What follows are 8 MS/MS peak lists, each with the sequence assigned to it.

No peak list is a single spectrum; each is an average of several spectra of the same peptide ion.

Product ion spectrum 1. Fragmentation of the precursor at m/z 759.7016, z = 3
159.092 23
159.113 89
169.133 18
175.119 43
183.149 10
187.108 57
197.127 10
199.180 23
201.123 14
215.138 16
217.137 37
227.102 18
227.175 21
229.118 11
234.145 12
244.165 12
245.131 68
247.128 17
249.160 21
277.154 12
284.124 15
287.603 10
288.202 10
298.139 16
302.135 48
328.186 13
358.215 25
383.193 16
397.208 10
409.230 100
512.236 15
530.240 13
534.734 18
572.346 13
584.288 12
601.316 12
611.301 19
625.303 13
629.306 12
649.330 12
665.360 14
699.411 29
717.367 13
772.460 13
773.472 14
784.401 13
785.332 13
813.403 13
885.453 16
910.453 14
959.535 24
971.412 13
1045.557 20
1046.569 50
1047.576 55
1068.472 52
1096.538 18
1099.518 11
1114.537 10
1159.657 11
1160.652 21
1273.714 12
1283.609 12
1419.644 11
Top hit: SVDVC[Carbamidomethyl]LLAHTLPWC[Carbamidomethyl]TDPHR, 99%
Modified residues: carbamidomethylation on C5 and carbamidomethylation on C14; Monoisotopic mass: 2276.0830 Da; Matched intensity: 38%; Backbone bonds with an ion: 10 of 18; Protein match: Uncharacterized protein YafS (yafS, P75672); Order not fixed by the main ion series: S1-V2, V4-A8, H9-T10, T15-D16, P17-H18
Fragment annotation: Imm-W (159.092); a2 (159.113); y1 (175.119); b2 (187.108); b3-H2O (284.124); b3 (302.135); b4-H2O (383.193); y3 (409.230); y8 2+ (534.734); y5 (625.303); y6 (785.332); y7 (971.412); y8 (1068.472); b10 (1096.538); y11 (1419.644)

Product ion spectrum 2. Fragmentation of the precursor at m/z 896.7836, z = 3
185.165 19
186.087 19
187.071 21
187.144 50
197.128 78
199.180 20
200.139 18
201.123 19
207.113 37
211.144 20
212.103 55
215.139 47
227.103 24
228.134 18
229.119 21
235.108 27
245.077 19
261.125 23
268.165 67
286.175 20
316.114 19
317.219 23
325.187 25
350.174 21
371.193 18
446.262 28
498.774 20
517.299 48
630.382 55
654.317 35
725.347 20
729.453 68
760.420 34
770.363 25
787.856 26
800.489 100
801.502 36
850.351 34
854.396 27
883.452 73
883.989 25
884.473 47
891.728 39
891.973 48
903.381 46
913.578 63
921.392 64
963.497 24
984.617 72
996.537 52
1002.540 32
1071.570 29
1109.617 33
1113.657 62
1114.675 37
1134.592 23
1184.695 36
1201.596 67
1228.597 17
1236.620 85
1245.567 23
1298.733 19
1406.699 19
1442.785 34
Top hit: TAVGDEGGYAPN[Deamidated]LGSNAEALAVIAEAVK, 90% or TAVGDEGGYAPNLGSN[Deamidated]AEALAVIAEAVK, 5%
The fragments leave the site open.
Modified residues: deamidation on N12; Monoisotopic mass: 2687.3290 Da; Matched intensity: 39%; Backbone bonds with an ion: 14 of 27; Protein match: Enolase (eno, P0A6P9); Order not fixed by the main ion series: T1-Y9, P11-L13, G14-S15, A26-K28
Fragment annotation (top candidate): int. AVG (228.134); y3 (317.219); int. AEAV (371.193); y4 (446.262); y5 (517.299); y6 (630.382); y7 (729.453); y8 (800.489); y8 iso1 (801.502); b9 (850.351); y18 2+ (884.473); b10-H2O (903.381); y9 (913.578); b10 (921.392); y10 (984.617); y11 (1113.657); y11 iso1 (1114.675); y12 (1184.695); y13 (1298.733); y15 (1442.785)

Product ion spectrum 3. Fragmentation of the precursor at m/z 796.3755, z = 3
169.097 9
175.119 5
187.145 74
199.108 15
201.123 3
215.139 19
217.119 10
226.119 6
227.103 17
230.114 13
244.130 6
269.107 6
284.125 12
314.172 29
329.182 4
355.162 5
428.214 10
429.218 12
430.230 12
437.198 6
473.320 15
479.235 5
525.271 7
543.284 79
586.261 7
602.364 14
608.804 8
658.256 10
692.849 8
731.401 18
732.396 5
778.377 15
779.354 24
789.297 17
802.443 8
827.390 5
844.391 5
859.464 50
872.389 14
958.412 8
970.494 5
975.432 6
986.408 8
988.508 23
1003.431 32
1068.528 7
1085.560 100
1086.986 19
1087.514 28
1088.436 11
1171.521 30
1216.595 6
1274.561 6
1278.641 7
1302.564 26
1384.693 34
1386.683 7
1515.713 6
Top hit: TLNENYHMPAMPEGAEEGIRK, 99%
Modified residues: none; Monoisotopic mass: 2386.1046 Da; Matched intensity: 73%; Backbone bonds with an ion: 13 of 20; Protein match: Pyruvate dehydrogenase E1 component (aceE, P0AFG8); Order not fixed by the main ion series: T1-L2, E4-H7, P9-A10, I19-K21
Fragment annotation: int. PA (169.097); a2 (187.145); int. PE-CO (199.108); b2 (215.139); int. PE (227.103); int. HM (269.107); int. PEG (284.125); b3 (329.182); int. PEGA (355.162); int. HMPA (437.198); y4 (473.320); y10 2+ (543.284); b10 2+ (586.261); y5 (602.364); y11 2+ (608.804); y13 2+ (692.849); y6 (731.401); y6 iso1 (732.396); y7 (802.443); a7 (844.391); y8 (859.464); b7 (872.389); y9-H2O (970.494); a8 (975.432); b18 2+ (986.408); y9 (988.508); b8 (1003.431); y10-NH3 (1068.528); y10 (1085.560); y19 2+ (1086.986); b10 (1171.521); y11 (1216.595); a11 (1274.561); b11 (1302.564); y13 (1384.693)

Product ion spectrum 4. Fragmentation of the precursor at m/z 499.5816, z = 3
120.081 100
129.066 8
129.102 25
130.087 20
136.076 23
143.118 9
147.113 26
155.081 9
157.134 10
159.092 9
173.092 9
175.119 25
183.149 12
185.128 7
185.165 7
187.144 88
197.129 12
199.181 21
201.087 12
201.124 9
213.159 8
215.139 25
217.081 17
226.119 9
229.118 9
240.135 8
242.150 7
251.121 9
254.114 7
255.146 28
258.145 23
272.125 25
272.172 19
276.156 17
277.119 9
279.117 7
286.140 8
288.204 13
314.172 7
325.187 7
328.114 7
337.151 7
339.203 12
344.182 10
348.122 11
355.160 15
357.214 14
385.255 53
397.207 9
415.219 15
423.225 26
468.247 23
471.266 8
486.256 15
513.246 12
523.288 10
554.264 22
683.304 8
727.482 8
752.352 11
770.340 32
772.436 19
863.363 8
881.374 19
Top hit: TIEAALQSEMFEK, 99%
Modified residues: none; Monoisotopic mass: 1495.7228 Da; Matched intensity: 60%; Backbone bonds with an ion: 10 of 12; Order not fixed by the main ion series: T1-I2, L6-Q7
Fragment annotation: Imm-F (120.081); y1-H2O (129.102); y1-NH3 (130.087); y1 (147.113); int. AL-CO (157.134); int. EA-CO (173.092); int. AL (185.128); a2 (187.144); b2-H2O (197.129); int. EA (201.087); b2 (215.139); int. SE (217.081); int. LQ (242.150); int. MF-CO (251.121); int. EAA-H2O (254.114); y2-H2O (258.145); int. EAA (272.125); y2 (276.156); int. FE (277.119); int. MF (279.117); int. IEA (314.172); b3 (344.182); int. SEM (348.122); b4-H2O (397.207); b4 (415.219); y3 (423.225); b5-H2O (468.247); b5 (486.256); y4 (554.264); y5 (683.304); y6 (770.340); y7-NH3 (881.374)

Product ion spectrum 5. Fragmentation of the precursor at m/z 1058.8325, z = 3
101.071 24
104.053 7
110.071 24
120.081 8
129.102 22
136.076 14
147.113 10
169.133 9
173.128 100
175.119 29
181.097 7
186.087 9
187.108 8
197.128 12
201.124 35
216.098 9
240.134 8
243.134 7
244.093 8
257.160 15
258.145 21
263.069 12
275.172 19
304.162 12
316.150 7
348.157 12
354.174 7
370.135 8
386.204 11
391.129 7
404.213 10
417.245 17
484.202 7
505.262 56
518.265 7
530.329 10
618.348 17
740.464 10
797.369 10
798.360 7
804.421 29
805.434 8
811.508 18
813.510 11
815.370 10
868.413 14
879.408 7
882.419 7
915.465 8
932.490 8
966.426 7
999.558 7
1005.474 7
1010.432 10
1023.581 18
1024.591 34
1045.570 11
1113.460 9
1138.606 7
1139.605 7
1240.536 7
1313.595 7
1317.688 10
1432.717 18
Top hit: TVM[Oxidation]DQEQQHLSMGQIN[Deamidated]GSQLQWITEQK, 98%
Modified residues: oxidation on M3 and deamidation on N16; Monoisotopic mass: 3173.4758 Da; Matched intensity: 60%; Backbone bonds with an ion: 15 of 26; Protein match: Flagella synthesis protein FlgN (flgN, P43533); Order not fixed by the main ion series: T1-V2, D4-H9, L10-S11, M12-Q14, G17-Q19
Fragment annotation: Imm-Q (101.071); Imm-M (104.053); Imm-H (110.071); y1-H2O (129.102); y1 (147.113); a2 (173.128); int. GQ (186.087); b2 (201.124); int. SQ (216.098); int. DQ (244.093); y2-H2O (257.160); y2-NH3 (258.145); int. M[Oxidation]D (263.069); y2 (275.172); b3 (348.157); y3-H2O (386.204); int. M[Oxidation]DQ (391.129); y3 (404.213); y4 (505.262); y5 (618.348); y6 (804.421); y6 iso1 (805.434); b14 2+ (815.370); y7-NH3 (915.465); y7 (932.490); y8 (1045.570); b9 (1113.460); b11 (1313.595); y11 (1317.688); y12 (1432.717)

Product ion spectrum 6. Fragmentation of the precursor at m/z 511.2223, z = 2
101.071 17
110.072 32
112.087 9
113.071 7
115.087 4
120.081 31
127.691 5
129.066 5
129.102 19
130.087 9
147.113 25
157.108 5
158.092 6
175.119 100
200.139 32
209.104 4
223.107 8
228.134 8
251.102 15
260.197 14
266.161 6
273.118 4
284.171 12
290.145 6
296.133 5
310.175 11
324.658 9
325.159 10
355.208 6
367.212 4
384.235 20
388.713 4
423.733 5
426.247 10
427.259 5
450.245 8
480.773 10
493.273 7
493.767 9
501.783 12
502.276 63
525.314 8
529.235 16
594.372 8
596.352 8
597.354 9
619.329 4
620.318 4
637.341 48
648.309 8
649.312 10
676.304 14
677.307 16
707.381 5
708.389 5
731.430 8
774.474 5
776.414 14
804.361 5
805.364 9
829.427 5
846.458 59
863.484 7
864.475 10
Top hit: TGHWDN[Deamidated]YK, 90%
Modified residues: deamidation on N6; Monoisotopic mass: 1020.4301 Da; Matched intensity: 12%; Backbone bonds with an ion: 3 of 7; Protein match: Threonine--tRNA ligase (thrS, P0A8M3); Order not fixed by the main ion series: T1-H3, W4-N6
Fragment annotation: Imm-H (110.072); y1-H2O (129.102); y1-NH3 (130.087); y1 (147.113); b3 (296.133); y2 (310.175)

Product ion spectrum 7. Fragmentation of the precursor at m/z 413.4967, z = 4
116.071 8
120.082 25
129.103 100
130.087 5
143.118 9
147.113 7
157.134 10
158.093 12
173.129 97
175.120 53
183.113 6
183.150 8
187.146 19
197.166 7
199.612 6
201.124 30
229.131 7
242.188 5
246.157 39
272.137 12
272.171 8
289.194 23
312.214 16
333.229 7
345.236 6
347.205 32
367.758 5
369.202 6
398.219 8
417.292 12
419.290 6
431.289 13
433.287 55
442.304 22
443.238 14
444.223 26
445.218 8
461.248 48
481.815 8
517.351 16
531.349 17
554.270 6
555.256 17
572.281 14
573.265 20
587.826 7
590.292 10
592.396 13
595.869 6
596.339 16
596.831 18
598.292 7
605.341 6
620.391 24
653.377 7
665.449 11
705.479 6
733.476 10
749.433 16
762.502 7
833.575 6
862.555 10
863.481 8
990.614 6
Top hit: TVKLPLRGPVENTAR, 99%
Modified residues: none; Monoisotopic mass: 1649.9577 Da; Matched intensity: 58%; Backbone bonds with an ion: 9 of 14; Protein match: GMP reductase (guaC, P60560); Order not fixed by the main ion series: T1-V2, K3-L4, P5-G8
Fragment annotation: y1-NH3 (158.093); a2 (173.129); y1 (175.120); b2-H2O (183.113); b2 (201.124); y2-NH3 (229.131); int. KL (242.188); y2 (246.157); b8 3+ (289.194); y3 (347.205); b8 2+ (433.287); b4 (442.304); y4-H2O (443.238); y4-NH3 (444.223); y4-NH3 iso1 (445.218); y4 (461.248); b9 2+ (481.815); b10 2+ (531.349); y5-H2O (572.281); y5-NH3 (573.265); y5 (590.292); b11 2+ (595.869); y11-H2O 2+ (596.339); y11-NH3 2+ (596.831); y11 2+ (605.341); int. PLRGPV (620.391); y12-NH3 2+ (653.377)

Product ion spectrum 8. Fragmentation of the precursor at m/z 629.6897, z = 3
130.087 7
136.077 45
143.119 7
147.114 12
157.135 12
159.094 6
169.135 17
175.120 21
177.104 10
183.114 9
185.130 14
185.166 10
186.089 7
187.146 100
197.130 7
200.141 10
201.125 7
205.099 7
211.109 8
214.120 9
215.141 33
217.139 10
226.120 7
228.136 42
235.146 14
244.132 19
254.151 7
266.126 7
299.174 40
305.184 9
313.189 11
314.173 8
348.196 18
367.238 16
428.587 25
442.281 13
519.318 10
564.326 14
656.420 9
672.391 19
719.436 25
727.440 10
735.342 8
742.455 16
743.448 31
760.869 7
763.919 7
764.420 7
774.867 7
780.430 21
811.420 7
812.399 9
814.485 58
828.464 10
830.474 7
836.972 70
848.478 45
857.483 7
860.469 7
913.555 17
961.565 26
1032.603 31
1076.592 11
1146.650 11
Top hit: TIITDLREIVTNNKEK, 90%
Modified residues: none; Monoisotopic mass: 1886.0473 Da; Matched intensity: 25%; Backbone bonds with an ion: 4 of 15; Order not fixed by the main ion series: T1-I2, T4-D5, L6-E15
Fragment annotation: y1-NH3 (130.087); y1 (147.114); a2 (187.146); b2-H2O (197.130); b2 (215.141); y11 2+ (672.391); y13 2+ (780.430); y14-NH3 2+ (828.464); y14 2+ (836.972)

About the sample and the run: Biological source: Escherichia coli. The fragmentation method was HCD.